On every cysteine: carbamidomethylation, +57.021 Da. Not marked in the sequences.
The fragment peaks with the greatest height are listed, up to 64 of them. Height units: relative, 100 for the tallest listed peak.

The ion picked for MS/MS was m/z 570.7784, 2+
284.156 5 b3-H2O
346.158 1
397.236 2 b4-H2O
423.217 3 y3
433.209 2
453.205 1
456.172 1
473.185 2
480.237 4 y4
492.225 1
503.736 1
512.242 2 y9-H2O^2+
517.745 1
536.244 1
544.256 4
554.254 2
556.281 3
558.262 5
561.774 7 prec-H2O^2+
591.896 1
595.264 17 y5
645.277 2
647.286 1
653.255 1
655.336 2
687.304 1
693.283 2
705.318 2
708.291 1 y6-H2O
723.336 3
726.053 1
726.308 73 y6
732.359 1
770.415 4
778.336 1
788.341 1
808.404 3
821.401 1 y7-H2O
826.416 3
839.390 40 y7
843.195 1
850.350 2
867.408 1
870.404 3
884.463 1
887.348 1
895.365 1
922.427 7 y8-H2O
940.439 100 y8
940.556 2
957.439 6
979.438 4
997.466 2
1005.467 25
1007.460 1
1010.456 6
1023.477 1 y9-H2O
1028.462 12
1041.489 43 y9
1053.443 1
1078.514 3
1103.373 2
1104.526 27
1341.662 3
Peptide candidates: {"VTTIMDGFEK": "99%"}
PTMs: none
Formula: C50H81N11O17S
Cleavages seen: 7 of 9
From protein: Uncharacterized protein (PDIGIT_LOCUS13744, A0A9W4XQI3)
Location: 76-85
Precursor neutral mass: 1139.542 Da

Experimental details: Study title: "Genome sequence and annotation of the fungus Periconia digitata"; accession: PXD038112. The biological material was derived from Periconia digitata. Experimental condition: strain: Y3 (CNCM I-4278); material: mycelium. The enzyme used for digestion was trypsin. Note that the instrument was timsTOF Pro.